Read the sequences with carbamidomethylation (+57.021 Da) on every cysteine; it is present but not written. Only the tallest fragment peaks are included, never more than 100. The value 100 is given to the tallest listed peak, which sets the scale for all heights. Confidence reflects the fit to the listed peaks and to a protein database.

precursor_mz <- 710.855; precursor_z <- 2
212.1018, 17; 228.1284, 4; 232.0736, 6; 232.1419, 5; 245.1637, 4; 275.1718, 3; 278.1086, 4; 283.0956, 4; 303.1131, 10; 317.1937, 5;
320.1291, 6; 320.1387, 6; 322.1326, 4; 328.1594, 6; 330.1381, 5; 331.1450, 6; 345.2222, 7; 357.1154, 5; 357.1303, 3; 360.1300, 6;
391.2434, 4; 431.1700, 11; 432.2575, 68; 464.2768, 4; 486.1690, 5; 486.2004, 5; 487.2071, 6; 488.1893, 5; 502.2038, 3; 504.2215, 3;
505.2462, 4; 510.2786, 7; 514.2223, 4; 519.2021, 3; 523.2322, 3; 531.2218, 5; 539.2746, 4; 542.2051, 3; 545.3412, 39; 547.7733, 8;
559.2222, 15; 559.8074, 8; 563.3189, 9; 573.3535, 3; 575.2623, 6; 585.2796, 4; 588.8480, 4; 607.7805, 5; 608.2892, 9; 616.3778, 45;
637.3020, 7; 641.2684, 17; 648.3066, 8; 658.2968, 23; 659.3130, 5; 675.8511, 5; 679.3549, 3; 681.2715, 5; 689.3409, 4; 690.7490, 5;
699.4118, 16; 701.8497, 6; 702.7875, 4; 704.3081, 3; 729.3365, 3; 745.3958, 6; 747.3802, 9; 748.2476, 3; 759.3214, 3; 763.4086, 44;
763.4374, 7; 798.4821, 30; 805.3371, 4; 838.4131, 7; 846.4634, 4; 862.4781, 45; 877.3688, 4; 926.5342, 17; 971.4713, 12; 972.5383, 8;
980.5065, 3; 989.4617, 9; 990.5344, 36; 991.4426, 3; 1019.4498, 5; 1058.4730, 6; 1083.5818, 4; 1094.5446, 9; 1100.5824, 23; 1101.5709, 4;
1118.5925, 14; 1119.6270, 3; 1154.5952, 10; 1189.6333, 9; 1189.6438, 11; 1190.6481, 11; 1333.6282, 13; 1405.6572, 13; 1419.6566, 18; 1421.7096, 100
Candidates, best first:
- ACAQQVM(ox)ALSIGR, 0.99
Modified residues: oxidation on M7
Molecular formula: C57H101N19O19S2
Explained intensity: 53%
Precursor neutral mass: 1419.695 Da
Order not shown by the fragments: A1-C2, G12-R13
Assignments: 432.2575 y4 | 862.4781 y8 | 616.3778 y6 | 763.4086 y7 | 545.3412 y5 | 990.5344 y9 | 798.4821 y8-CH4SO | 658.2968 b6 | 1100.5824 y10-H2O | 926.5342 y9-CH4SO | 641.2684 b6-NH3 | 699.4118 y7-CH4SO | 559.2222 b5 | 1118.5925 y10 | 431.1700 b4 | 303.1131 b3 | 1189.6333 y11 | 989.4617 b9 | 559.8074 y10^2 | 972.5383 y9-H2O | 345.2222 y3 | 328.1594 internal-AQQ | 360.1300 internal-CAQ | 1058.4730 b10-H2O | 745.3958 y7-H2O | 701.8497 precursor-H2O^2 | 232.0736 b2 | 488.1893 internal-CAQQ | 232.1419 y2 | 805.3371 b7 | 1101.5709 y10-NH3 | 542.2051 b5-NH3

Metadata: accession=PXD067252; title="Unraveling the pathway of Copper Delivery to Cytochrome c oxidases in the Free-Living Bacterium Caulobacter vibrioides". Taxon: Caulobacter vibrioides NA1000. Recorded for this sample: strain: NA1000; material: whole cells. Digestion was done with trypsin. Note that the instrument was timsTOF Pro.